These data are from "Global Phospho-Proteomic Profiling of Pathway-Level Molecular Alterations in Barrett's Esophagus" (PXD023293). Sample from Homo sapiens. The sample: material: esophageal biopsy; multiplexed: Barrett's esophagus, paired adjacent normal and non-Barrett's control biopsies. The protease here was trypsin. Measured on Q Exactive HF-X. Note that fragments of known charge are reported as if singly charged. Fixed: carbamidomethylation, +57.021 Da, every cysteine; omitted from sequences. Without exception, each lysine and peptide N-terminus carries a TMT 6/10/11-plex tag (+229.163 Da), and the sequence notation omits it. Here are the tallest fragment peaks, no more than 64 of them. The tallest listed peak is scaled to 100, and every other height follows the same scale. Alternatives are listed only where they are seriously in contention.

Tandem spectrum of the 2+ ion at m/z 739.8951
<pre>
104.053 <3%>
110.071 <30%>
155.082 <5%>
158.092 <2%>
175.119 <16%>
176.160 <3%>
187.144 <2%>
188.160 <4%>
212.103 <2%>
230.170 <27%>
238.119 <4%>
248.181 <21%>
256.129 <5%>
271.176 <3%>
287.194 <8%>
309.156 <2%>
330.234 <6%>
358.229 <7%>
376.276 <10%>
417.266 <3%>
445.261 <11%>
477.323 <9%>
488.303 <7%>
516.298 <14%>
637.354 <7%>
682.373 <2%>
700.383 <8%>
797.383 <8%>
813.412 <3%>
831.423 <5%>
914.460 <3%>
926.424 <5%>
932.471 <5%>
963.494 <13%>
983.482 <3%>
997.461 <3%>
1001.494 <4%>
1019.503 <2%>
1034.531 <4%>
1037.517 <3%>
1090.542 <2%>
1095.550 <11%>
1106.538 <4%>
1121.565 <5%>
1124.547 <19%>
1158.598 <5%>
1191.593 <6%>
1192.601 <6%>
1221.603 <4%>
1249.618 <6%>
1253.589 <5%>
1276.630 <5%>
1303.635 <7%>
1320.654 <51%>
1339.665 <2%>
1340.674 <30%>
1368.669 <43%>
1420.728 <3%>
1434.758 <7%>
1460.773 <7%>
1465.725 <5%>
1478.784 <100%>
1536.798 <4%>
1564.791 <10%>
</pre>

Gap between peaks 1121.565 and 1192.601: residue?
A gap of 71.036 fits alanine (A), residue mass 71.037.

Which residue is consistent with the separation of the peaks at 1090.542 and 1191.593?
The two peaks differ by 101.051; this matches threonine (T), residue mass 101.048.

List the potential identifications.
#1 GASAPSMTSATLR (very strong, 99%)

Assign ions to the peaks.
{"immonium M": 104.053, "y1-NH3": 158.092, "y1": 175.119, "whole tag": 230.170, "int(SAP-H2O)": 238.119, "int(SAP)": 256.129, "y2-NH3": 271.176, "b1": 287.194, "a2": 330.234, "b2": 358.229, "a3": 417.266, "b3": 445.261, "a4": 488.303, "b4": 516.298, "b6-H2O": 682.373, "b6": 700.383, "b7-H2O": 813.412, "b7": 831.423, "b8-H2O": 914.460, "b8": 932.471, "y9": 963.494, "b9-H2O": 1001.494, "b9": 1019.503, "y10": 1034.531, "b10": 1090.542, "y11": 1121.565, "b11": 1191.593, "y12": 1192.601, "precursor": 1478.784}

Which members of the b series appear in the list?
b1, b2, b3, b4, b6, b7, b8, b9, b10 and b11.

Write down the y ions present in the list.
y1, y9, y10, y11 and y12.

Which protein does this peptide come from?
Aldo-keto reductase family 7 member A3 (AKR7A3, O95154), residues 257 to 269.

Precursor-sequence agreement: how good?
The m/z should be 739.8954 in theory, so the error is -0.4 ppm.